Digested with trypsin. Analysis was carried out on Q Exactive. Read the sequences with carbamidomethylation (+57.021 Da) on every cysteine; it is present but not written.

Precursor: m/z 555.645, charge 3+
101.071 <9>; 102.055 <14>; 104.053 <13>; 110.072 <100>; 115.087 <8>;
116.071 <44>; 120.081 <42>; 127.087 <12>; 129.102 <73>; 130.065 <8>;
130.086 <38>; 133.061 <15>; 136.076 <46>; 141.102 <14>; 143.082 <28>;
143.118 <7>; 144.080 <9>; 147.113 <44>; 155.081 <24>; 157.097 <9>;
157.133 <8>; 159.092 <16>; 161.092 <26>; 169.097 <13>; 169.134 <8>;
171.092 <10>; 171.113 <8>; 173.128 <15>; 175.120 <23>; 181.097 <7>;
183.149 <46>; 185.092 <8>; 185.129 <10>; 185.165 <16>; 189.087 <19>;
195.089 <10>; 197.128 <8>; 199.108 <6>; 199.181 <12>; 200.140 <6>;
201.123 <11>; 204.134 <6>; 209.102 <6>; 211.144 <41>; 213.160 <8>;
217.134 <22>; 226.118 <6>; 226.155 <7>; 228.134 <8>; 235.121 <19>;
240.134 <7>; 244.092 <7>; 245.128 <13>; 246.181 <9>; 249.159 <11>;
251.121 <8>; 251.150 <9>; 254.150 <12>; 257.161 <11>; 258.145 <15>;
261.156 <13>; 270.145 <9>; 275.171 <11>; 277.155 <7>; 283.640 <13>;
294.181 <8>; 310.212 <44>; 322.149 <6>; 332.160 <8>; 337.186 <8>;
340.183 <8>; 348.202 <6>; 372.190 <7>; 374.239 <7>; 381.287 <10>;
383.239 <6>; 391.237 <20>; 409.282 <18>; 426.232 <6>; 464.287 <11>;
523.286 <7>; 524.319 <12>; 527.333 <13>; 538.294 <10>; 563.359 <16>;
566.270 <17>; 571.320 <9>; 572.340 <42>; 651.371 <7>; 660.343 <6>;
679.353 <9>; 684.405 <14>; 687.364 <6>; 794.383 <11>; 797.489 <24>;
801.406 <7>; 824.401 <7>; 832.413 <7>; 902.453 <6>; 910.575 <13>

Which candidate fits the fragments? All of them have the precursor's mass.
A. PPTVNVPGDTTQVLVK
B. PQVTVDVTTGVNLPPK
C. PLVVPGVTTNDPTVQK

Pick C, PLVVPGVTTNDPTVQK.

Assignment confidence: almost certain
Interpreted peaks:
147.11  y1
275.17  y2
374.24  y3
572.34  y5
687.36  y6
801.41  y7
902.45  y8
211.14  b2
310.21  b3
409.28  b4
563.36  b6
129.10  y1-H2O
130.09  y1-NH3
257.16  y2-H2O
258.15  y2-NH3
183.15  a2
381.29  a4
254.15  internal VPG
426.23  internal PTVQ
101.07  Q immonium